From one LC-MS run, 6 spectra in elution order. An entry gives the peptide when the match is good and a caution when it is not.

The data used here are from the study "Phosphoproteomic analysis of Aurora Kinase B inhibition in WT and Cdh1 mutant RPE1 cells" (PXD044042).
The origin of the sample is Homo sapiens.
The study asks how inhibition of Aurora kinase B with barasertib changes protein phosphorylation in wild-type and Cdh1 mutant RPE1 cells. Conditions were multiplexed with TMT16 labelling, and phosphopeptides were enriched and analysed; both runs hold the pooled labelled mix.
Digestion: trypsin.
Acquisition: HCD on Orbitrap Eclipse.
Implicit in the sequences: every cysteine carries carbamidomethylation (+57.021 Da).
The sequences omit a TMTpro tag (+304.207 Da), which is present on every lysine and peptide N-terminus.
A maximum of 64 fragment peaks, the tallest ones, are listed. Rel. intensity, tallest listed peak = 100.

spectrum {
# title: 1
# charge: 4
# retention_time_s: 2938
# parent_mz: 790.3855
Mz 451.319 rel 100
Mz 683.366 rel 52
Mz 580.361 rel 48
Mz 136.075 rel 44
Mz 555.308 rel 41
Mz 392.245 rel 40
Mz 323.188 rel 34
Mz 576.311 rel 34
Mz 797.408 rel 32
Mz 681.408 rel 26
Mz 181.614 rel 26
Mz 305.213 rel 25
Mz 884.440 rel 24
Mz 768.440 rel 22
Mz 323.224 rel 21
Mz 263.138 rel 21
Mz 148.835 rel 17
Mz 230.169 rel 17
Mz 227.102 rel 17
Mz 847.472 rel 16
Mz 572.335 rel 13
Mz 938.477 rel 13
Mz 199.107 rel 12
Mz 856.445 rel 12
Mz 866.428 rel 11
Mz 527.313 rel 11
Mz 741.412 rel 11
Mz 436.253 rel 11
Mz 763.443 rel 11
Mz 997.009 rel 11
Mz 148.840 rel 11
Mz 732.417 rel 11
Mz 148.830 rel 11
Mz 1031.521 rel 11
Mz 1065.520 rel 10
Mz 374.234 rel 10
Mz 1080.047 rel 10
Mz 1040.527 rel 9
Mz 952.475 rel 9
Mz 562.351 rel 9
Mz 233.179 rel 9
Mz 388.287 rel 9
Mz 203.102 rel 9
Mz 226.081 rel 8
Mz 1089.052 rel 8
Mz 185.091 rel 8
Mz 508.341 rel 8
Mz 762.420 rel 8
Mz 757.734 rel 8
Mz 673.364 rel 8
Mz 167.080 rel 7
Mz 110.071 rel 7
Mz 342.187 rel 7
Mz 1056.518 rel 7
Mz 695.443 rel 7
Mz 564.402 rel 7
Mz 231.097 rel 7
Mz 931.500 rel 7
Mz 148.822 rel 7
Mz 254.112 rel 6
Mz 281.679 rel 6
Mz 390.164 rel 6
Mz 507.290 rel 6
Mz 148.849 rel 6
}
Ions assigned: y1 +K = 451.319 | y2 +E = 580.361 | y3 +T = 681.408 | y4 +S = 768.440 | y5 +Y = 931.500 | y10^2+ = 762.420 | y12^2+ +GI = 847.472 | b1 +S = 392.245 | b2 +Y = 555.308 | b3 +Q = 683.366 | b4 +N = 797.408 | b5 +S = 884.440 | y2-H2O = 562.351 | y2-H2O^2+ = 281.679 | y15-H3PO4^2+ = 997.009 | y16-H3PO4^2+ = 1040.527 | y17-H3PO4^2+ = 1089.052 | b5-H2O = 866.428 | b15-H3PO4^2+ = 952.475 | b17-H3PO4^2+ = 1065.520 | a2 = 527.313 | a5 = 856.445 | int(SP-H2O) = 167.080 | int(SP) = 185.091 | int(PE-CO) = 199.107 | int(TE-CO) = 203.102 | int(PE) = 227.102 | int(TE) = 231.097 | int(PEY) = 390.164 | Imm-Y = 136.075 | whole tag = 305.213
Possible sequences:
1) SYQNSPSS[Phospho]DDGIRPLPEYSTEK 70%
2) SYQNSPS[Phospho]SDDGIRPLPEYSTEK 25%
The peaks do not settle the modification site.
Protein match: Mediator of RNA polymerase II transcription subunit 1 (MED1, Q15648); Taxon: Homo sapiens; Observed mass: 3157.513 Da

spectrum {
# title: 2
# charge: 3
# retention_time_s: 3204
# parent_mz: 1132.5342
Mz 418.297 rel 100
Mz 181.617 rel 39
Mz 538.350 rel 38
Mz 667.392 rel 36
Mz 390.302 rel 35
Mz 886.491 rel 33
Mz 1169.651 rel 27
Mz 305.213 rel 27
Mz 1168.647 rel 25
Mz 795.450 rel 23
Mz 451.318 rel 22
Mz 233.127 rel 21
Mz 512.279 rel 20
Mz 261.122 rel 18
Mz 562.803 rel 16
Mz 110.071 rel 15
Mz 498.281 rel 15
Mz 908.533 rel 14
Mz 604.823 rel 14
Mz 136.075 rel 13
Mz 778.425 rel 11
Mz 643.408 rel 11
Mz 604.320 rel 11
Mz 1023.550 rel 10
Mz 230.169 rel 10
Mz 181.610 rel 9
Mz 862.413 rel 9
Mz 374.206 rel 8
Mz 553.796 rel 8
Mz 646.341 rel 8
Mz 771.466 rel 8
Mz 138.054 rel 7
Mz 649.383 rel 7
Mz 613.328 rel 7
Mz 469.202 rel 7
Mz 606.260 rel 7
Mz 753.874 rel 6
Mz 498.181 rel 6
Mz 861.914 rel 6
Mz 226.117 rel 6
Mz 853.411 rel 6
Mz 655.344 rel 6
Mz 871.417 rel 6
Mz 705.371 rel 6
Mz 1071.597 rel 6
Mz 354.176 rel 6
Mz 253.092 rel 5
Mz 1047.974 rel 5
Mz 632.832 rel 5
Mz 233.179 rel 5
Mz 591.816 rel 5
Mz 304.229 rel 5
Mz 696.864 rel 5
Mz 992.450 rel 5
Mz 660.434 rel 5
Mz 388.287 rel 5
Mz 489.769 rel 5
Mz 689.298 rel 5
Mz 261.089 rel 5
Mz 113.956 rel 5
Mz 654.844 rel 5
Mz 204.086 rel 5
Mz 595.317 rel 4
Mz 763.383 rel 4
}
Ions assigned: y1 +K = 451.318 | y2 +S = 538.350 | y3 +E = 667.392 | y4 +Q = 795.450 | y5 +L = 908.533 | y6 +Y = 1071.597 | y7 +P = 1168.647 | b1 +L = 418.297 | b3 +PQ = 643.408 | b4 +Q = 771.466 | b5 +D = 886.491 | b6 +H = 1023.550 | b6^2+ = 512.279 | b7^2+ +T = 562.803 | y3-H2O = 649.383 | y4-NH3 = 778.425 | b7-H2O^2+ = 553.796 | b8-H3PO4^2+ = 604.320 | b9-H3PO4^2+ = 654.844 | b10-H3PO4^2+ = 705.371 | a1 = 390.302 | int(PQ) = 226.117 | int(PY-CO) = 233.127 | int(DH) = 253.092 | int(EM) = 261.089 | int(PY) = 261.122 | int(PQQ) = 354.176 | int(PYL) = 374.206 | int(PQQD) = 469.202 | int(PQQDH) = 606.260 | Imm-H = 110.071 | Imm-Y = 136.075 | whole tag = 305.213 | b8-H3PO4^2+ isotope = 604.823 | b9-H3PO4^2+ isotope = 655.344 | y7 isotope = 1169.651
Possible sequences:
1) LPQQDHTT[Phospho]TTDSEMEEPYLQESK 35%
2) LPQQDHT[Phospho]TTTDSEMEEPYLQESK 30%
3) LPQQDHTTT[Phospho]TDSEMEEPYLQESK 25%
The peaks do not settle the modification site.
Protein match: Polyhomeotic-like protein 2 (PHC2, Q8IXK0); Taxon: Homo sapiens; Observed mass: 3394.581 Da

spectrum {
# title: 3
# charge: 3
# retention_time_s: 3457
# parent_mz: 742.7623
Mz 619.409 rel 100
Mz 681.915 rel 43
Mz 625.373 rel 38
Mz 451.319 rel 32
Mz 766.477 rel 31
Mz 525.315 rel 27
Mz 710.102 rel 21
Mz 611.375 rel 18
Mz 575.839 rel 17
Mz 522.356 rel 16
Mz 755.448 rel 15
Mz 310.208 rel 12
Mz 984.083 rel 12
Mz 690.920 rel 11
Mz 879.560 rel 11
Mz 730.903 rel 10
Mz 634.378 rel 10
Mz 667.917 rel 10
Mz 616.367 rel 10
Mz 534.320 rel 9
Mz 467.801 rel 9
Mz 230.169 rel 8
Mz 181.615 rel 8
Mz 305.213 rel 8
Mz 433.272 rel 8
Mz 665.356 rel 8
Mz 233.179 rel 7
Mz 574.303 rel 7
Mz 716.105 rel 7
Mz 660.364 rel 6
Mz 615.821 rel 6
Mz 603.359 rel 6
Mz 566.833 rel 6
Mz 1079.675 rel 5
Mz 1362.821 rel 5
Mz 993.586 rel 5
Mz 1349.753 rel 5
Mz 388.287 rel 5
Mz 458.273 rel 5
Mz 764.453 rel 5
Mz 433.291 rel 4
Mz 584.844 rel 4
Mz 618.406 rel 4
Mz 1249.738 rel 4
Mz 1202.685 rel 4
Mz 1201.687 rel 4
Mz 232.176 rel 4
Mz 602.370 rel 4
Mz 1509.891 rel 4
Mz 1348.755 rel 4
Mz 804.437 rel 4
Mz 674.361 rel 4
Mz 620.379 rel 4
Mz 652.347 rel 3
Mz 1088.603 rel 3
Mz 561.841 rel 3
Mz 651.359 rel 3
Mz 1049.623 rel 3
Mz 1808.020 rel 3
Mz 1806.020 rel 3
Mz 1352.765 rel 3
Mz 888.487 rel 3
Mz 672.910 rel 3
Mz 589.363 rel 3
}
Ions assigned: y1 +K = 451.319 | y2 +A = 522.356 | y3 +P = 619.409 | y3^2+ = 310.208 | y4 +F = 766.477 | y5 +L = 879.560 | y7 +TV = 1079.675 | b1 +Q = 433.272 | b2^2+ +K = 433.291 | b4^2+ +S[Phospho]D = 574.303 | b6^2+ +TV = 674.361 | b7^2+ +L = 730.903 | b8^2+ +F = 804.437 | b10^2+ +PA = 888.487 | b3-H3PO4^2+ = 467.801 | b4-H3PO4 = 1049.623 | b4-H3PO4^2+ = 525.315 | b5-H3PO4^2+ = 575.839 | b5-H2O^2+ = 615.821 | b6-H3PO4 = 1249.738 | b6-H3PO4^2+ = 625.373 | b6-H2O^2+ = 665.356 | b7-H3PO4 = 1362.821 | b7-H3PO4^2+ = 681.915 | b8-H3PO4 = 1509.891 | b8-H3PO4^2+ = 755.448 | parent-H3PO4^3+ = 710.102 | whole tag = 305.213
Possible sequences:
1) QKS[Phospho]DTVLFPAK 99%
Chemical formula: C80[13C]21H168N17[15N]6O29P; Share of listed intensity explained: 68%; Backbone bonds with an ion: 8 of 10; Protein match: Protein DBF4 homolog A (DBF4, Q9UBU7); Taxon: Homo sapiens; Observed mass: 2225.265 Da

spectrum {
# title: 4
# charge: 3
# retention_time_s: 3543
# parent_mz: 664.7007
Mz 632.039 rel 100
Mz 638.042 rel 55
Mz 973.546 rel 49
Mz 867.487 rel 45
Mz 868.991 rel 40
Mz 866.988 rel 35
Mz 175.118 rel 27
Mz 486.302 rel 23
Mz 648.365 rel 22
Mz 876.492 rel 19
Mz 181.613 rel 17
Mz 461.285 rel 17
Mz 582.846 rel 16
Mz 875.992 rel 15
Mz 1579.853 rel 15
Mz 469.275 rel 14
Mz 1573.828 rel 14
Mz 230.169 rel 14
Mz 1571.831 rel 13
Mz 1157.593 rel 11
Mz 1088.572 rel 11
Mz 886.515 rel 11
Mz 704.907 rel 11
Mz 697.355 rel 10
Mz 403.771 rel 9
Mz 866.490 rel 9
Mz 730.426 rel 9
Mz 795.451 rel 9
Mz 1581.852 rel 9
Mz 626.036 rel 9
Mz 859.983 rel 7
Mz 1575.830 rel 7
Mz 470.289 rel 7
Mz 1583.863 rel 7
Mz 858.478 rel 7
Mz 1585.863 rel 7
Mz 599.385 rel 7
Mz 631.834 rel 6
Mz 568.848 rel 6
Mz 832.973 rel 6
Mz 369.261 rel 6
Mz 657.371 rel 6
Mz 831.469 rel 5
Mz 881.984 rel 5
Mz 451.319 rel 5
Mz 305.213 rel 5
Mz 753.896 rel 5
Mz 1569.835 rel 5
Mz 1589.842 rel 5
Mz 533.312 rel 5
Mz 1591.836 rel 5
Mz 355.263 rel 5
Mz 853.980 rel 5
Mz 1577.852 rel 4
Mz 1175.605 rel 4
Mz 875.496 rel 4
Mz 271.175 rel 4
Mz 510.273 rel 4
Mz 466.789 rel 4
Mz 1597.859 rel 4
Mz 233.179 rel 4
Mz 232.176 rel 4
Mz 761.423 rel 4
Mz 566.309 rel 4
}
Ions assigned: y1 +R = 175.118 | y4 +PTL = 486.302 | y5 +L = 599.385 | y6 +M = 730.426 | y8 +GV = 886.515 | y9 +S = 973.546 | y10 +D = 1088.572 | b1^2+ +K = 369.261 | b3^2+ +S[Phospho]D = 510.273 | b6^2+ +SGV = 631.834 | b7^2+ +M = 697.355 | b8^2+ +L = 753.896 | y2-NH3 = 271.175 | y4-NH3 = 469.275 | y11-H3PO4 = 1157.593 | b2-H3PO4^2+ = 403.771 | b3-H3PO4^2+ = 461.285 | b5-H3PO4^2+ = 533.312 | b6-H3PO4^2+ = 582.846 | b7-H3PO4^2+ = 648.365 | b8-H3PO4^2+ = 704.907 | parent-H3PO4^3+ = 632.039 | whole tag = 305.213
Possible sequences:
1) KS[Phospho]DSGVMLPTLR 99%
Chemical formula: C71[13C]14H149N18[15N]4O27PS; Share of listed intensity explained: 46%; Backbone bonds with an ion: 8 of 11; Protein match: DENN domain-containing protein 5B (DENND5B, Q6ZUT9); Taxon: Homo sapiens; Observed mass: 1991.080 Da

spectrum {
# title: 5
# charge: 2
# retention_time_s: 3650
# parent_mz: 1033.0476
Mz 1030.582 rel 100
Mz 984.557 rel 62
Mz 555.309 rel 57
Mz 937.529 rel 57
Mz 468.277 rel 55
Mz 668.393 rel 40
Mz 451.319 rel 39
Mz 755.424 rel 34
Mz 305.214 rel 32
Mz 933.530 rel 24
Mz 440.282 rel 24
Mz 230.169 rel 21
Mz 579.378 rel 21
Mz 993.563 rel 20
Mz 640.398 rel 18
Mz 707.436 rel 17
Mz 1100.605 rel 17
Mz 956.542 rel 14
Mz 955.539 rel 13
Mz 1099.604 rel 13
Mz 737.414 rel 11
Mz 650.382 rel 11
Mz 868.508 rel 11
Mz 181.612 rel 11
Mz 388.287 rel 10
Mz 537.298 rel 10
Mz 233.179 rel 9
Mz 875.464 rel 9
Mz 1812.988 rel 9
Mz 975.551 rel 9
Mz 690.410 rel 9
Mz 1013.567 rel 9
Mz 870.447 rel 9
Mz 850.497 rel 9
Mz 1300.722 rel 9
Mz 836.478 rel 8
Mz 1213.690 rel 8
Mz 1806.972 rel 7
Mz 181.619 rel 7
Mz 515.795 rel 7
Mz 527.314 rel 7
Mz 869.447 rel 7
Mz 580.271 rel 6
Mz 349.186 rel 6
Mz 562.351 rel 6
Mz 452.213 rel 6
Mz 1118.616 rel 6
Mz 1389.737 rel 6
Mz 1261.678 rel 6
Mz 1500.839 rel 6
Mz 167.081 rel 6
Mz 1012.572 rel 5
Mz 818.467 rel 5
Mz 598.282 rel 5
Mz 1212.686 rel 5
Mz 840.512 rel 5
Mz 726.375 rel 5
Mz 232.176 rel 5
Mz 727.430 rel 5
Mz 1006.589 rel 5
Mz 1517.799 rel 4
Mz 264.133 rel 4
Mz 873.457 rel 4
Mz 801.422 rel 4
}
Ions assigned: y1 +K = 451.319 | y2 +Q = 579.378 | y3 +Q = 707.436 | y4 +E = 836.478 | y5 +P = 933.530 | y6 +P = 1030.582 | y6^2+ = 515.795 | b1 +Y = 468.277 | b2 +S = 555.309 | b3 +I = 668.393 | b4 +S = 755.424 | b5 +L = 868.508 | y2-NH3 = 562.351 | y3-NH3 = 690.410 | y4-H2O = 818.467 | y6-H2O = 1012.572 | y7-H3PO4 = 1099.604 | y8-H3PO4 = 1212.686 | b2-H2O = 537.298 | b3-H2O = 650.382 | b4-H2O = 737.414 | b5-H2O = 850.497 | b6-H3PO4 = 937.529 | a1 = 440.282 | a2 = 527.314 | a3 = 640.398 | a4 = 727.430 | a5 = 840.512 | int(PPEQ) = 452.213 | int(PPEQQ) = 580.271 | whole tag = 305.214 | y7-H3PO4 isotope = 1100.605
Possible sequences:
1) YSISLS[Phospho]PPEQQK 99%
Chemical formula: C77[13C]14H148N17[15N]4O30P; Share of listed intensity explained: 68%; Backbone bonds with an ion: 11 of 11; Protein match: Arf-GAP with coiled-coil, ANK repeat and PH domain-containing protein 2 (ACAP2, Q15057); Taxon: Homo sapiens; Observed mass: 2064.081 Da

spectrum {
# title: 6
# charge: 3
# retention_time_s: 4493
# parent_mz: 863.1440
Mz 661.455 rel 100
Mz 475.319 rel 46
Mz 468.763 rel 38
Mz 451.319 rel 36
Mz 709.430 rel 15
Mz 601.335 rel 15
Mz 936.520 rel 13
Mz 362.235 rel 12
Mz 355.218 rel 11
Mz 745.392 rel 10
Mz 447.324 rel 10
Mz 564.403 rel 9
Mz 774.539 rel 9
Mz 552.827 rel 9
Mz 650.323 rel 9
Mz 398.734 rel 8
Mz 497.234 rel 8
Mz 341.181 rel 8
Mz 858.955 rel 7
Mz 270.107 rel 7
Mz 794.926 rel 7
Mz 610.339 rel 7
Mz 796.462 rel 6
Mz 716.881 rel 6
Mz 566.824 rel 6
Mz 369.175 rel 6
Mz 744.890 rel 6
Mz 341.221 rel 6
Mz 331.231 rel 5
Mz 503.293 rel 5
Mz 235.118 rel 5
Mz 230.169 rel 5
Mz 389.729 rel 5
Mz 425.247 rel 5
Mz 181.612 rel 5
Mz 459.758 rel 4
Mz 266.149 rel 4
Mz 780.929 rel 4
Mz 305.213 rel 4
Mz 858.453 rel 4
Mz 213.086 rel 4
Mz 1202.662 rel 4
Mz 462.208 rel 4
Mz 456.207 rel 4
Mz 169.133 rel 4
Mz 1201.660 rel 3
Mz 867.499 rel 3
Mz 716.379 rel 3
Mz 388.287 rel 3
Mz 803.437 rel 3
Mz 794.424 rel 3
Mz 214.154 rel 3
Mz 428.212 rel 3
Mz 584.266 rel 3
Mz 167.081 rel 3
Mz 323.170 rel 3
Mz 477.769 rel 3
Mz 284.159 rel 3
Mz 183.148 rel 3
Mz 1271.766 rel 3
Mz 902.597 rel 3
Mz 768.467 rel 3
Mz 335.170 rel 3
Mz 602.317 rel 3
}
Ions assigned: y1 +K = 451.319 | y2 +L = 564.403 | y3 +P = 661.455 | y3^2+ = 331.231 | y4 +I = 774.539 | y5 +Q = 902.597 | b1 +G = 362.235 | b2 +I = 475.319 | b4 +PH = 709.430 | b4^2+ = 355.218 | b5 +S = 796.462 | b5^2+ = 398.734 | b6 +A = 867.499 | b5-H2O^2+ = 389.729 | b6-H2O^2+ = 425.247 | b7-H3PO4 = 936.520 | b7-H3PO4^2+ = 468.763 | b9-H3PO4^2+ = 566.824 | b10-H3PO4^2+ = 610.339 | b10-H2O^2+ = 650.323 | b12-H3PO4^2+ = 716.379 | b13-H3PO4^2+ = 744.890 | b14-H3PO4^2+ = 794.424 | b15-H3PO4^2+ = 858.453 | a2 = 447.324 | a5 = 768.467 | int(PD) = 213.086 | int(PH) = 235.118 | int(PVS-H2O) = 266.149 | int(PDG) = 270.107 | int(PVS) = 284.159 | int(PDGV) = 369.175 | int(PDGVQ) = 497.234 | whole tag = 305.213 | b13-H3PO4^2+ isotope = 745.392 | b15-H3PO4^2+ isotope = 858.955
Possible sequences:
1) GIPHSAS[Phospho]PVSPDGVQIPLK 98%
Chemical formula: C101[13C]14H190N25[15N]4O35P; Share of listed intensity explained: 77%; Backbone bonds with an ion: 10 of 18; Protein match: Inactive rhomboid protein 2 (RHBDF2, Q6PJF5); Taxon: Homo sapiens; Observed mass: 2586.410 Da